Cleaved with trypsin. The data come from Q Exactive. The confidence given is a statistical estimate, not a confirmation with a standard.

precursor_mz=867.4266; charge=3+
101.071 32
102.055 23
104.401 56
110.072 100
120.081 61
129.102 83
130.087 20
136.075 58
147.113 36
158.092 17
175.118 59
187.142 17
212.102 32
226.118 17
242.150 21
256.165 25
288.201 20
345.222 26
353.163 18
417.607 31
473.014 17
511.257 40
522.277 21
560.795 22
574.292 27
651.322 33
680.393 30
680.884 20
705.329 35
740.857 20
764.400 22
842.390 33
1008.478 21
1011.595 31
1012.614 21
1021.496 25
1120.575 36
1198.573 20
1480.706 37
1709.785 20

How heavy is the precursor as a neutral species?
The expression (m/z − 1.00728) × 3 evaluates to 2599.258 Da.

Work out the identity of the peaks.
m/z 175.118: y1 +R
m/z 345.222: y3 +IG
m/z 574.292: y5 +ND
m/z 705.329: y6 +M
m/z 842.390: y7 +H
m/z 1198.573: y11
m/z 1480.706: y14 +PNA
m/z 740.857: y14^2+
m/z 522.277: b4
m/z 651.322: b5 +E
m/z 764.400: b6 +L
m/z 1021.496: b8 +QE
m/z 511.257: b8^2+
m/z 1120.575: b9 +V
m/z 560.795: b9^2+
m/z 158.092: y1-NH3
m/z 212.102: int. PN
m/z 242.150: int. LQ
m/z 101.071: immonium Q
m/z 102.055: immonium E
m/z 110.072: immonium H

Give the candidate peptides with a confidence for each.
RDIHELQEVPNADGALHMNDIGR (very high, 99%)

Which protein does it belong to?
sulfate adenylyltransferase (cysN, A0ABR4R9N5), residues 370 to 392.

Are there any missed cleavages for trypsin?
Missed sites: 1, after R1.